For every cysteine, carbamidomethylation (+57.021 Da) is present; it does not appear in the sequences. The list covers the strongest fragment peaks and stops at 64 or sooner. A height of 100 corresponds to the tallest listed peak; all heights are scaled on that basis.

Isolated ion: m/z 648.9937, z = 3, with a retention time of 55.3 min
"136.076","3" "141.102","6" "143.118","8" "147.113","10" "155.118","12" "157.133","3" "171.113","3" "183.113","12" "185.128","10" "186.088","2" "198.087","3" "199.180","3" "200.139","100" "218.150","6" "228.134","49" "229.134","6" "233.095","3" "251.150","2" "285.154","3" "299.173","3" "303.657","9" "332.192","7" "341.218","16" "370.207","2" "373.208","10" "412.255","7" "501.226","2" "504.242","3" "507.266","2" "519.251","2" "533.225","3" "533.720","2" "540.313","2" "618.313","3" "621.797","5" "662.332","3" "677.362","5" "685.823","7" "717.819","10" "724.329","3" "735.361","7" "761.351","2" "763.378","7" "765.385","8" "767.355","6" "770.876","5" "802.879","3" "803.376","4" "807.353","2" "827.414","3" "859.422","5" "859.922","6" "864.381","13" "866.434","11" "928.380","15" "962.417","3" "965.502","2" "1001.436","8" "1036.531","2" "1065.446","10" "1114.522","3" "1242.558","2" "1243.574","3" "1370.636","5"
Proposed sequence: NIIAVGAGALHGM[Oxidation]GYGDNAK
Confidence: almost certain
Also possible: nothing close
Mass error: +3.6 ppm
Intensity explained: 73%
Backbone bonds with an ion: 11 of 19
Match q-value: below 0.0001
Protein match: Glycerol-3-phosphate dehydrogenase [NAD(P)+] (gpsA, Q93D83)
Protein positions: 195-214
Order not shown by the fragments: N1-I2, G6-L10, G12-M13, G14-Y15, G16-D17
Identified fragments: 136.076 -> immonium Y, 143.118 -> int AV-CO, 147.113 -> y1, 157.133 -> int IA-CO, 171.113 -> int AV, 185.128 -> int IA, 186.088 -> int NA, 200.139 -> a2, 218.150 -> y2, 228.134 -> b2, 251.150 -> int LH, 285.154 -> int VGAG, 299.173 -> int AVGA, 332.192 -> y3, 341.218 -> b3, 412.255 -> b4, 501.226 -> y10-CH4SO 2+, 504.242 -> y5, 533.225 -> y10 2+, 685.823 -> y15-CH4SO 2+, 717.819 -> y15 2+, 724.329 -> y7, 735.361 -> y16-CH4SO 2+, 767.355 -> y16 2+, 770.876 -> y17-CH4SO 2+, 802.879 -> y17 2+, 803.376 -> y17 2+ iso1, 827.414 -> y18-CH4SO 2+, 859.422 -> y18 2+, 859.922 -> y18 2+ iso1, 864.381 -> y9-CH4SO, 928.380 -> y9, 1001.436 -> y10-CH4SO, 1065.446 -> y10, 1114.522 -> y11-CH4SO, 1370.636 -> y15-CH4SO

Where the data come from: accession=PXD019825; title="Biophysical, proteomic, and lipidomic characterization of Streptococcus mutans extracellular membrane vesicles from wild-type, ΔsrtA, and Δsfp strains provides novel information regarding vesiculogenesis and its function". The material is from Streptococcus mutans serotype C. Sample details: material: cytoplasmic membrane; medium: Terleckyj defined medium; genotype: wild type. Cleaved with trypsin. For these measurements the instrument was Q Exactive HF.